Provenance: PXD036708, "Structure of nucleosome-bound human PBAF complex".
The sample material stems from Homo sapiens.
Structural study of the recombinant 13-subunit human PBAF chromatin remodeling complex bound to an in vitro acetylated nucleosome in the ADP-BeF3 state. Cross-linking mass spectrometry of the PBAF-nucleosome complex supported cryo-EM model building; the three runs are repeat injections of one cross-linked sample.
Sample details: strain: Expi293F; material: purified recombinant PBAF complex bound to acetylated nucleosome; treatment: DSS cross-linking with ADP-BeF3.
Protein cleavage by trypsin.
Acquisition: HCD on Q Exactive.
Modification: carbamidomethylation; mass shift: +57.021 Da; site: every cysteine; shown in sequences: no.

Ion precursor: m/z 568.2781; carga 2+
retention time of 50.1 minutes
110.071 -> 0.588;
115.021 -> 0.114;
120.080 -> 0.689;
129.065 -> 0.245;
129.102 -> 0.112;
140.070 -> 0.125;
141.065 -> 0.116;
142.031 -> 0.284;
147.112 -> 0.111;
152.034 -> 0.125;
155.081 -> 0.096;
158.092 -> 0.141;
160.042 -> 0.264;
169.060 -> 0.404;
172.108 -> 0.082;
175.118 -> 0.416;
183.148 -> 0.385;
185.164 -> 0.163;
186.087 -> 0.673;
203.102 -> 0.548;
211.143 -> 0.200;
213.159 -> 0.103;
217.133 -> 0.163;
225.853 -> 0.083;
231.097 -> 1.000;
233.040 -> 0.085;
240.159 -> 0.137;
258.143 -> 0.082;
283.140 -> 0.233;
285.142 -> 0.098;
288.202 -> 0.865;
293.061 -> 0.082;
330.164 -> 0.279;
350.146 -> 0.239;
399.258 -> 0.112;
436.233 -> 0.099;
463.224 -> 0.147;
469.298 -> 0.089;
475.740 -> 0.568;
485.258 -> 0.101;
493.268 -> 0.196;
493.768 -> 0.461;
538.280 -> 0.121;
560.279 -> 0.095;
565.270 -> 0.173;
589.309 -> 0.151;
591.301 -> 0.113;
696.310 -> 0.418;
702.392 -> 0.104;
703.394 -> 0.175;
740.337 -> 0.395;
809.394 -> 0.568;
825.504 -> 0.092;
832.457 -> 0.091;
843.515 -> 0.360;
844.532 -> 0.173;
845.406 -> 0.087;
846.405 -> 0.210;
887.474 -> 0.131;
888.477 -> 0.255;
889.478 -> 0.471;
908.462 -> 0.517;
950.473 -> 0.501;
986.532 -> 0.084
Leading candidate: GQPLPDHLQM
Estimated confidence: 60%
Other contenders: -
Precursor neutral mass: 1134.542 Da
Explained peaks:
- b2, 186.09
- Imm-H, 110.07
- y8++, 475.74
- y8, 950.47
- b2-NH3, 169.06
- y6, 740.34
- int. PDH, 350.15
- b3, 283.14
- a2, 158.09
- int. PLPDH, 560.28